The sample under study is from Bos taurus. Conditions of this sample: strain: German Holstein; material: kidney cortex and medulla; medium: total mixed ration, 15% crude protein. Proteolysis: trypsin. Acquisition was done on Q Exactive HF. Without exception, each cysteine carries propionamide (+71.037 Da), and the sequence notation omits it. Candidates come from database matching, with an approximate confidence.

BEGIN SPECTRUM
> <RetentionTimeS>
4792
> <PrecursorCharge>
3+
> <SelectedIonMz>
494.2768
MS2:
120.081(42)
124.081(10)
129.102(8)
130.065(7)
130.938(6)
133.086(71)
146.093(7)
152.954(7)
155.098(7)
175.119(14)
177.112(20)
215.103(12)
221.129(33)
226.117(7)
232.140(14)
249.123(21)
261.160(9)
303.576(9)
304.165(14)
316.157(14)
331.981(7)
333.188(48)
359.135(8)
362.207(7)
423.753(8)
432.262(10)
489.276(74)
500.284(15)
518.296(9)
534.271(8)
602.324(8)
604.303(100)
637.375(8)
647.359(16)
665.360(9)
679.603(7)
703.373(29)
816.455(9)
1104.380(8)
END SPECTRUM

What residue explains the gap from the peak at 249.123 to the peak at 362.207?
That is a gap of 113.084, so it matches leucine or isoleucine (L/I) (residue mass 113.084).

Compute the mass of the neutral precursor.
1479.809 Da, the result of (m/z minus 1.00728) times 3.

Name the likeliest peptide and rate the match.
TFIGVFLVDGVTGR [almost certain]

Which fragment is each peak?
immonium F	120.081
y(1)+	175.119
VD internal	215.103
a(2)+	221.129
y(2)+	232.140
b(2)+	249.123
FI internal	261.160
GVF internal	304.165
y(3)-NH3+	316.157
y(3)+	333.188
b(3)+	362.207
y(5)+	489.276
b(5)-H2O+	500.284
b(5)+	518.296
y(6)+	604.303
b(6)-H2O+	647.359
b(6)+	665.360
y(7)+	703.373
y(8)+	816.455

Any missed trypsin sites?
Zero missed sites.